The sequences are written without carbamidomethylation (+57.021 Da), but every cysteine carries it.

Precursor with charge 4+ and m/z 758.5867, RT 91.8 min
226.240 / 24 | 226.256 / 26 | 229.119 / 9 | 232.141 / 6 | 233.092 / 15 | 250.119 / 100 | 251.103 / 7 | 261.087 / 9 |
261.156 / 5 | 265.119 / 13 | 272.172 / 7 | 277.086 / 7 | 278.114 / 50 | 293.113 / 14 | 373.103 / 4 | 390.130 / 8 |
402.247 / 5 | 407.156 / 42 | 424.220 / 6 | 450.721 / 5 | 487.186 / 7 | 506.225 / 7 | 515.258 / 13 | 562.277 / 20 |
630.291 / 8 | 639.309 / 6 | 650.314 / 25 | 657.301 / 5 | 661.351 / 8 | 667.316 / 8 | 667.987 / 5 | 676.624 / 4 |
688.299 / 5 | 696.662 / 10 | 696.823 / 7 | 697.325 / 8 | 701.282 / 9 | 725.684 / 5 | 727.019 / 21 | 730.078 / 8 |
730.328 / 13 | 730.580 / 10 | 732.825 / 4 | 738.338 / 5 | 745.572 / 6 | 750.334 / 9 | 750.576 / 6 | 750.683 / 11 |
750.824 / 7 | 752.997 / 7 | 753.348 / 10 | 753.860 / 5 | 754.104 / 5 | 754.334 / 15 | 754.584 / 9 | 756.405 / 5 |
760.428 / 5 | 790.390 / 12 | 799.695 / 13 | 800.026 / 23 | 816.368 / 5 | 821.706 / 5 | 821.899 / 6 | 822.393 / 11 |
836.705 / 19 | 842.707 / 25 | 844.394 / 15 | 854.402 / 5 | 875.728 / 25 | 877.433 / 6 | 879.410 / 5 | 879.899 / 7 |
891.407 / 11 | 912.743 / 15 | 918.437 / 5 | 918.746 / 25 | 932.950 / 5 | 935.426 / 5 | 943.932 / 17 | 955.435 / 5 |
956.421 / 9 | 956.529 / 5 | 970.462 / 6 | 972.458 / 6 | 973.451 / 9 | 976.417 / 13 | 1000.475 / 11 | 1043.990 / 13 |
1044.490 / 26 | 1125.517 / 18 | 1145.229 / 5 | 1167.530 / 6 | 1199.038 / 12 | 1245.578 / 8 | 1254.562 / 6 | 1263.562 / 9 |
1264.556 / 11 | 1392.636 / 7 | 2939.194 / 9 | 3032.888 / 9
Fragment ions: 261.156 (y2 +NK), 424.220 (y3 +Y), 650.314 (y5 +PE), 844.394 (y7 +GH), 972.458 (y8 +Q), 1245.578 (y10 +CI), 1392.636 (y11 +F), 696.823 (y11++), 821.899 (y13++ +HL), 879.410 (y14++ +D), 943.932 (y15++ +E), 1000.475 (y16++ +I), 667.316 (y16+++), 1043.990 (y17++ +S), 1125.517 (y18++ +Y), 750.683 (y18+++), 1199.038 (y19++ +M(+15.99)), 799.695 (y19+++), 1263.562 (y20++ +E), 842.707 (y20+++), 875.728 (y21+++ +V), 918.746 (y22+++ +E), 730.078 (y23++++ +Y), 278.114 (b2 +NY), 407.156 (b3 +E), 506.225 (b4 +V), 955.435 (y8-NH3), 935.426 (y15-NH3++), 1254.562 (y20-H2O++), 261.087 (b2-NH3), 390.130 (b3-NH3), 250.119 (a2), 754.334 (p-NH3++++), 229.119 (internal EV), 233.092 (internal YS-H2O), 251.103 (internal YS), 265.119 (internal YE-CO), 277.086 (internal EM(+15.99)), 293.113 (internal YE), 697.325 (y11++ M+1), 730.328 (y23++++ M+1), 730.580 (y23++++ M+2), 754.584 (p-NH3++++ M+1), 800.026 (y19+++ M+1), 1044.490 (y17++ M+1)
Peptide: NYEVEM(+15.99)YSIEDHLFCIQGHPEYNK (confident)
Molecular formula: C134H191N33O44S2; Calculated mass: 3030.3164 Da; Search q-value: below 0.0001; Residues the ladder does not order: H12-L13, C15-I16, G18-H19, P20-E21, N23-K24

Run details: Origin (species): Arabidopsis thaliana. Recorded for this sample: strain: Col-0; genotype: wild type; material: shoot; treatment: abscisic acid (ABA); dose: 50 µM; time: 90 min; extract: phosphopeptide enrichment (HAMMOC). Digestion: trypsin. Recorded with HCD fragmentation (instrument: Q Exactive).